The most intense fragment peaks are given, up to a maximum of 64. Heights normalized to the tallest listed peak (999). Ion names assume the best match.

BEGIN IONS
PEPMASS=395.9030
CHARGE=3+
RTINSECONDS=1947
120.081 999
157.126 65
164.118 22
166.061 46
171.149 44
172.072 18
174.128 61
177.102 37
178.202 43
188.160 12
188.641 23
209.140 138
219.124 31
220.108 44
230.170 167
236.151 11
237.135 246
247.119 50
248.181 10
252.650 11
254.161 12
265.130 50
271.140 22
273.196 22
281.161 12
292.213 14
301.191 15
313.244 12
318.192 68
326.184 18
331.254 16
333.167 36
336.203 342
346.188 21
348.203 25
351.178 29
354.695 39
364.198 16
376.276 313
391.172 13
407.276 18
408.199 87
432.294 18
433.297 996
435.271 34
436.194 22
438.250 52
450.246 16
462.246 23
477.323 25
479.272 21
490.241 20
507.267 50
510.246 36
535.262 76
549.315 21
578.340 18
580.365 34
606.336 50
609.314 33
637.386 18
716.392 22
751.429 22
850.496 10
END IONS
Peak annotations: 120.08 = immonium F; 171.15 = a2; 172.07 = int. NG; 188.64 = y1++; 209.14 = int. VH-CO; 230.17 = intact tag; 237.14 = int. VH; 271.14 = int. VNG; 318.19 = b3-H2O; 336.20 = b3; 351.18 = int. HVN; 376.28 = y1; 407.28 = a4; 408.20 = int. HVNG; 433.30 = y2; 435.27 = b4; 450.25 = int. VHVN; 549.32 = b5; 578.34 = a6; 580.37 = y3; 606.34 = b6; 637.39 = y4; 751.43 = y5; 850.50 = y6
Candidate sequences: {"VVHVNGFGK(tmt)": "medium", "VHVVNGFGK(tmt)": "very low"}
These differ by one swap of neighbours.

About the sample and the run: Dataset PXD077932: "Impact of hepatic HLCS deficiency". Source organism: Mus musculus. Proteins were cut into peptides with trypsin. The mass spectrometer used was Orbitrap Fusion Lumos, with HCD as the fragmentation method.